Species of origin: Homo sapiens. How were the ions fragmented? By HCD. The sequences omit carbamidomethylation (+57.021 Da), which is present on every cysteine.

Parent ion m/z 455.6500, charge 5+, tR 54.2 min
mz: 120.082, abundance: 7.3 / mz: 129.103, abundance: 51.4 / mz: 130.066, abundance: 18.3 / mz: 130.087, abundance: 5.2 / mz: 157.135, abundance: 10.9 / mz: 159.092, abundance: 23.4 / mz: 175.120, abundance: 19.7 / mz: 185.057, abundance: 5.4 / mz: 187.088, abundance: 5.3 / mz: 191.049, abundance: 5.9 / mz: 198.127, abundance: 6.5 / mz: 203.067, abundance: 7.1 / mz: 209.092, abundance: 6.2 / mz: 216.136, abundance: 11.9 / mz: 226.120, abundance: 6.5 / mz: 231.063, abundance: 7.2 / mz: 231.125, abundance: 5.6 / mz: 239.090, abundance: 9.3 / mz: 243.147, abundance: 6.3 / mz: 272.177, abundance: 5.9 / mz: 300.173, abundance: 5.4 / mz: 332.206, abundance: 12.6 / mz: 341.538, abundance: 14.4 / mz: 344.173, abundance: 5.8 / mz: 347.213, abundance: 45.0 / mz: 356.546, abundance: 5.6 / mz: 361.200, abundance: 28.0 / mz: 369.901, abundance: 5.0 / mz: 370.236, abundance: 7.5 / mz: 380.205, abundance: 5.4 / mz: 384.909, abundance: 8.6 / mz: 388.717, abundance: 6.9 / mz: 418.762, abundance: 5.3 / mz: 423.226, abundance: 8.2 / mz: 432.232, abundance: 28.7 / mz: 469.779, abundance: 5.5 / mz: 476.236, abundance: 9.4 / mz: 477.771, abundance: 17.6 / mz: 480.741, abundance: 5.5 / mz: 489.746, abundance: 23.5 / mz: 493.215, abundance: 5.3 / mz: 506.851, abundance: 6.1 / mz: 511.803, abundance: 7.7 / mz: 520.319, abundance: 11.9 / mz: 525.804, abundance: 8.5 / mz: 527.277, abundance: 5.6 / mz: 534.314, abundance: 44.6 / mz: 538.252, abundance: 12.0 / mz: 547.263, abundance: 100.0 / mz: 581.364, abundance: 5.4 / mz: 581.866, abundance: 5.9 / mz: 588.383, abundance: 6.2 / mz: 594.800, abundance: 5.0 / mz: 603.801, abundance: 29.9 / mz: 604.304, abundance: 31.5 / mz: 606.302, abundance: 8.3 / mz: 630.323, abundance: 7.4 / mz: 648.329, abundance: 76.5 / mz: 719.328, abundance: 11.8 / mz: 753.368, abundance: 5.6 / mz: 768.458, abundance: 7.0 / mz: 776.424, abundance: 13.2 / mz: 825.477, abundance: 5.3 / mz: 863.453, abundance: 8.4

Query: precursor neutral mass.
Neutral mass: 2273.214 Da; formula: (m/z − 1.00728) × 5.

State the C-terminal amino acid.
R (arginine).

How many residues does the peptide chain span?
Residue count: 17.

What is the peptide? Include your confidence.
{"KKNERLWLLDDSKTWWR": "99%"}

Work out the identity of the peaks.
175.120 (y1), 361.200 (y2), 648.329 (y4), 776.424 (y5), 388.717 (y5(2+)), 863.453 (y6), 432.232 (y6(2+)), 489.746 (y7(2+)), 547.263 (y8(2+)), 603.801 (y9(2+)), 129.103 (b2(2+)), 344.173 (y2-NH3), 630.323 (y4-H2O), 380.205 (y5-NH3(2+)), 423.226 (y6-H2O(2+)), 480.741 (y7-H2O(2+)), 538.252 (y8-H2O(2+)), 594.800 (y9-H2O(2+)), 185.057 (DS-H2O internal), 198.127 (SK-H2O internal), 203.067 (DS internal), 216.136 (SK internal), 231.063 (DD internal), 243.147 (KN internal), 272.177 (LW-CO internal), 300.173 (LW internal), 159.092 (immonium W), 604.304 (y9(2+) M+1)

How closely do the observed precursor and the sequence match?
The error is +2.9 ppm, given a calculated m/z of 455.6487.

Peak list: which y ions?
y1, y2, y4, y5, y6, y7, y8 and y9.

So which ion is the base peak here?
m/z 547.263 is y8(2+): the last 8 residues (DDSKTWWR), charge 2+.

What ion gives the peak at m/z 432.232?
At m/z 432.232: y6(2+), corresponding to the last 6 residues (SKTWWR), charge 2+.